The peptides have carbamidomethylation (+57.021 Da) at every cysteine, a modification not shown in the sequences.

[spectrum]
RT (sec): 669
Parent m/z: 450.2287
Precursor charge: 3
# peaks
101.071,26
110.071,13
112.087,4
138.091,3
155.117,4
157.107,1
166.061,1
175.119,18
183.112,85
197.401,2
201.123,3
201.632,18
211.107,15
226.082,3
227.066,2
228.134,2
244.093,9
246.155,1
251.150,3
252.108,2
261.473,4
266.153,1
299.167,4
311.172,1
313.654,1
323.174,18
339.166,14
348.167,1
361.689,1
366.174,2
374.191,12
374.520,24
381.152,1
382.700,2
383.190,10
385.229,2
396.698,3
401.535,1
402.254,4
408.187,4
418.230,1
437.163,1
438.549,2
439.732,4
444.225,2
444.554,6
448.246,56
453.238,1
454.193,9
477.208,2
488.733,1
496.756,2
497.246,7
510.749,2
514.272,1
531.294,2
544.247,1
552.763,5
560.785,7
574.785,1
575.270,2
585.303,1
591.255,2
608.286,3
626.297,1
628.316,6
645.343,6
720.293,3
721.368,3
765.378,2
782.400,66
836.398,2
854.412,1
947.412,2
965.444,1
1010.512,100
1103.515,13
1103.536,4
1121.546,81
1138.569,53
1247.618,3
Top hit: [-17.0265]-QVQDIHNEARR
Chance of being right: 99%
Mods: cyclisation to pyroglutamate on the N-terminus | Theoretical neutral mass: 1347.6644 Da | Explained intensity: 83% | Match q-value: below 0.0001 | Source protein: RRM domain-containing protein (SMACR_00702, A0A8S8ZWS9) | Taxon: Sordaria macrospora | Precursor neutral mass: 1347.664 Da | Stretches of unproven order: Q1-V2, A9-R10
Peaks accounted for: y8 (1010.512); a2 (183.112); y9-NH3 (1121.546); y6 (782.400); y7++ (448.246); y9 (1138.569); immonium Q (101.071); y1 (175.119); y3++ (201.632); y5++ (323.174); b2 (211.107); b3 (339.166); immonium H (110.071); y6-NH3++ (383.190); internal QD (244.093); b4 (454.193); y8-NH3++ (497.246); y9-H2O++ (560.785); y5 (645.343); y5-NH3 (628.316); precursor-NH3+++ (444.554); y7-NH3++ (439.732); immonium R-NH3 (112.087); y3 (402.254); internal IH (251.150); internal VQ (228.134); precursor-H2O+++ (444.225); b8 (947.412); y6-H2O++ (382.700); internal HN (252.108); y6-NH3 (765.378); y8-H2O++ (496.756); internal DIH (366.174); y4 (531.294); y3-NH3 (385.229); a3 (311.172); y1-H2O (157.107); b4-NH3 (437.163); internal HNE (381.152); y4-NH3 (514.272); y4++ (266.153)

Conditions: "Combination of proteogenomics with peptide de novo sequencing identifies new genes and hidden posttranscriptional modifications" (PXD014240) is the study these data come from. In terms of species, the sample is from Sordaria macrospora. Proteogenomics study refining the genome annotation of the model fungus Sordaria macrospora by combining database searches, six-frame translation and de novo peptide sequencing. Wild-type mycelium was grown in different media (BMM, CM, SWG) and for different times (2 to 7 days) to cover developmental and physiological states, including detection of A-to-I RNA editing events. Sample conditions: strain: R19027 (wild type); genotype: wild type; genome: PRJNA391581; material: mycelium; time: 7 days; medium: BMM liquid medium; method: trypsin digestion, pH 8. The proteins had been digested by trypsin.